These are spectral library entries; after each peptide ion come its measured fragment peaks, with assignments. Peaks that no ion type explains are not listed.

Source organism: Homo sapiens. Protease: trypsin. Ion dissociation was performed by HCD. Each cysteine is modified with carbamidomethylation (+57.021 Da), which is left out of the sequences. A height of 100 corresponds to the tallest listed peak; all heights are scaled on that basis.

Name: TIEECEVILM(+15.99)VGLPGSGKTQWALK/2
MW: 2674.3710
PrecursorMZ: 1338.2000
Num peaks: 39
129.102 16 y(1)-18
133.043 5 imm C(cam)
147.113 4 y(1)
187.144 28 a(2)
197.129 6 b(2)-18
215.139 8 b(2)
259.093 8 int. EE
260.199 5 y(2)
272.071 6 int. EC-18
290.080 29 int. EC
326.173 5 b(3)-18
331.235 7 y(3)
374.211 5 int. ILM(+15.99)
389.150 29 int. CEV
401.111 22 int. EEC-18
419.122 30 int. EEC
427.230 17 int. PGSGK
473.226 7 b(4)
502.232 5 int. CEVI
517.315 18 y(4)
518.192 12 int. ECEV
548.163 16 int. EECE
615.240 5 b(5)-18
633.254 7 b(5)
645.370 6 y(5)
744.282 21 b(6)-18
746.420 21 y(6)
762.295 17 b(6)
843.350 28 b(7)-18
861.364 30 b(7)
931.538 13 y(8)
956.444 23 b(8)-18
974.442 7 b(8)
1075.582 4 y(10)
1154.639 5 y(11)-18
1172.645 100 y(11)
1285.732 7 y(12)
1342.747 34 y(13)
1441.812 7 y(14)
Reliability: 99%

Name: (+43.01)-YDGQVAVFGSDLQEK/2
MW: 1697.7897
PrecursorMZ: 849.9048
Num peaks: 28
120.082 8 imm F
129.103 7 y(1)-18
130.087 6 y(1)-17
136.076 37 imm Y
147.113 9 y(1)
179.082 39 a(1)
186.088 10 int. GQ
207.077 42 b(1)
258.146 6 y(2)-18
276.158 8 y(2)
301.114 50 int. DGQ
322.105 45 b(2)
357.178 7 int. DLQ
379.125 21 b(3)
386.206 7 y(3)-18
387.190 10 y(3)-17
489.177 8 b(4)-18
490.156 6 b(4)-17
507.182 51 b(4)
517.301 26 y(4)
606.255 49 b(5)
660.266 6 b(6)-17
677.292 35 b(6)
719.358 8 y(6)
776.381 57 y(7)
923.450 100 y(8)
1022.517 54 y(9)
1093.557 95 y(10)
Reliability: 99%

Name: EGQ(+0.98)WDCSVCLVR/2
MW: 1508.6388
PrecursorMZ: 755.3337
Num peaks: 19
187.071 9 b(2)
274.188 15 y(2)
298.100 11 b(3)-18
302.113 9 int. WD
316.113 18 b(3)
387.272 13 y(3)
447.221 3 y(7)^2
484.182 14 b(4)-18
502.192 6 b(4)
547.301 44 y(4)
589.260 15 y(9)-17^2
597.773 3 y(9)^2
599.209 16 b(5)-18
646.371 18 y(5)
733.401 47 y(6)
893.431 80 y(7)
990.449 5 y(8)-18
1008.458 100 y(8)
1194.535 46 y(9)
Reliability: 99%

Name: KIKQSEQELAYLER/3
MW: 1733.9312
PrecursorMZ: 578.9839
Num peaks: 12
136.076 5 imm Y
175.119 8 y(1)
242.188 5 b(2)
417.247 11 y(3)
486.261 10 b(8)^2
542.804 9 b(9)^2
572.986 8 p-18^3
651.346 100 y(5)
714.405 6 b(6)
764.432 36 y(6)
893.477 22 y(7)
971.503 8 b(8)
Reliability: 99%